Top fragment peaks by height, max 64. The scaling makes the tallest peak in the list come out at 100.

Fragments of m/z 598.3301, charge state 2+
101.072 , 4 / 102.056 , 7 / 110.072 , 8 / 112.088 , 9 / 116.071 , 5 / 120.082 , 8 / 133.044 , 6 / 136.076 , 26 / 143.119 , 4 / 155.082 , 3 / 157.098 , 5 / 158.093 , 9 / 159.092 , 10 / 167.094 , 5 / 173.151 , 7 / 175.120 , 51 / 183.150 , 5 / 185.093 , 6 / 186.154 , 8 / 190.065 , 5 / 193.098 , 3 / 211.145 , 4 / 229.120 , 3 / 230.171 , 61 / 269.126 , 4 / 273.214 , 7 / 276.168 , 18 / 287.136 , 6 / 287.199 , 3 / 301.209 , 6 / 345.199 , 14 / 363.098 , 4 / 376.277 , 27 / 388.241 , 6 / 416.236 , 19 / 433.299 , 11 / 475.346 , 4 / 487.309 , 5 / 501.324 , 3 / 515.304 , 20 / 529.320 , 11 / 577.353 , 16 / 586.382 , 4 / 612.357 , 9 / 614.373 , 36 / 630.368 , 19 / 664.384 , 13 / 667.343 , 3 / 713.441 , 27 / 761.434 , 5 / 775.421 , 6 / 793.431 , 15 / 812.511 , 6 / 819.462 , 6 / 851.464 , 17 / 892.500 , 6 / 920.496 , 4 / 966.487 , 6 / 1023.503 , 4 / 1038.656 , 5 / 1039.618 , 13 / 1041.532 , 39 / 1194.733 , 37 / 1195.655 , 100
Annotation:
175.120: y1
667.343: y5
851.464: y7
345.199: b1
416.236: b2
529.320: b3
630.368: b4
793.431: b5
892.500: b6
158.093: y1-NH3
287.136: y2-NH3
612.357: b4-H2O
775.421: b5-H2O
388.241: a2
501.324: a3
1195.655: precursor
102.056: E immonium
112.088: R-NH3 immonium
136.076: Y immonium
230.171: tag ion
Peptide: (+229.16)-DALTYVER, probability 0.99
Mods: a TMT 6/10/11-plex tag on the N-terminus; Mass error: +0.8 ppm; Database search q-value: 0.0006; Protein's organism: Cupriavidus necator

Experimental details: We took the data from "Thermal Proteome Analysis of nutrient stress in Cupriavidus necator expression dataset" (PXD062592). Material from Cupriavidus necator H16 was analysed. Conditions of this sample: strain: H16; material: cells. Digested with trypsin. Spectrometer: Q Exactive. Fragments with a clear isotope pattern were recalculated as singly charged ions.